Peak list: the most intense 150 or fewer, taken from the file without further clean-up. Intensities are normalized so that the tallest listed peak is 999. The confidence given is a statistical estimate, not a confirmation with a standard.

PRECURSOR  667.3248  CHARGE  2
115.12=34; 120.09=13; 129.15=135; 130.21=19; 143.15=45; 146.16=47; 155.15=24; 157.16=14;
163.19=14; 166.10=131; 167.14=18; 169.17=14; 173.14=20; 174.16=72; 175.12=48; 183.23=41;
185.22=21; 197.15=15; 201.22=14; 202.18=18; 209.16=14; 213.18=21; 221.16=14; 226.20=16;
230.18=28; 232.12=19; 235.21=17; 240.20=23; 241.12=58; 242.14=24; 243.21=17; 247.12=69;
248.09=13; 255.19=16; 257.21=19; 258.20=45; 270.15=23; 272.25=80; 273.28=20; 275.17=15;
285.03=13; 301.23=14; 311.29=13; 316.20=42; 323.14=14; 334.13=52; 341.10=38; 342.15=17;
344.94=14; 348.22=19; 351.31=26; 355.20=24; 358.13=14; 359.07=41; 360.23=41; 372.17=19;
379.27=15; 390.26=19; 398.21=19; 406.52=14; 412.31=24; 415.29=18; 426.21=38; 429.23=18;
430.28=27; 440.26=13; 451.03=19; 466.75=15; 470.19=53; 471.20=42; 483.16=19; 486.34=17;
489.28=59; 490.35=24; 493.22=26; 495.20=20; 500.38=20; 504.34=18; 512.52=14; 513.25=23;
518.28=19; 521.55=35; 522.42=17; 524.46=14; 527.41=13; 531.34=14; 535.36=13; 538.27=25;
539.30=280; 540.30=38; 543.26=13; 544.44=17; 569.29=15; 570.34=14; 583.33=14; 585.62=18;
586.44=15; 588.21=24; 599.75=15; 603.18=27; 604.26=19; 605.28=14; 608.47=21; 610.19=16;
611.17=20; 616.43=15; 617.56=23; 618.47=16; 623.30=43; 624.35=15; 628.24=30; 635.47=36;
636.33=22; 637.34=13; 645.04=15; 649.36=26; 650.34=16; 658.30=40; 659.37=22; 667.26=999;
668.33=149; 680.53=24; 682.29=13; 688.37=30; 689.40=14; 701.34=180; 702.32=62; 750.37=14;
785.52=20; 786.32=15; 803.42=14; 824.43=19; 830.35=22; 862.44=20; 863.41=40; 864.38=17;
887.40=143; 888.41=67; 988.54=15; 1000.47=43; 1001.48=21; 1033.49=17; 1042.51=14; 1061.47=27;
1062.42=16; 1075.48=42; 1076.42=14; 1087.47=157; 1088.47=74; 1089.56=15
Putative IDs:
  VM[Oxidation]SLGEPDEKGR, very strong
Chemical formula: C54H92N16O21S
Theoretical neutral mass: 1332.6344 Da
Precursor error: +0.5 ppm
Matched intensity: 21%
Taxon: Escherichia coli
Residues whose order the peaks leave open: V1-M2
Fragment ions: 175.12 y_1 | 232.12 y_2 | 247.12 b_2 | 316.20 b_3-H2O | 334.13 b_3 | 351.31 y_6^2 | 360.23 y_3 | 429.23 b_4-H2O | 489.28 y_4 | 490.35 y_4 iso1 | 604.26 y_5 | 658.30 precursor-H2O^2 | 701.34 y_6 | 830.35 y_7 | 887.40 y_8 | 888.41 y_8 iso1 | 1000.47 y_9 | 1001.48 y_9 iso1 | 1087.47 y_10 | 1088.47 y_10 iso1

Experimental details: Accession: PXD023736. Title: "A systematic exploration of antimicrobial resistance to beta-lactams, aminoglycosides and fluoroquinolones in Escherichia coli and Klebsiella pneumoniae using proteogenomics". The biological material was derived from Escherichia coli. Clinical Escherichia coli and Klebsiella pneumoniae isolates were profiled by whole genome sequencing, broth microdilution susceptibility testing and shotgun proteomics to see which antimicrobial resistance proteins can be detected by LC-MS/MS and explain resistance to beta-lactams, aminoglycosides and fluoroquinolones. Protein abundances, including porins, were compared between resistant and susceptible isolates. Digestion: trypsin. Fragmentation by HCD; spectra measured on Orbitrap Fusion Lumos. Fragment m/z values are accurate only to about 0.5.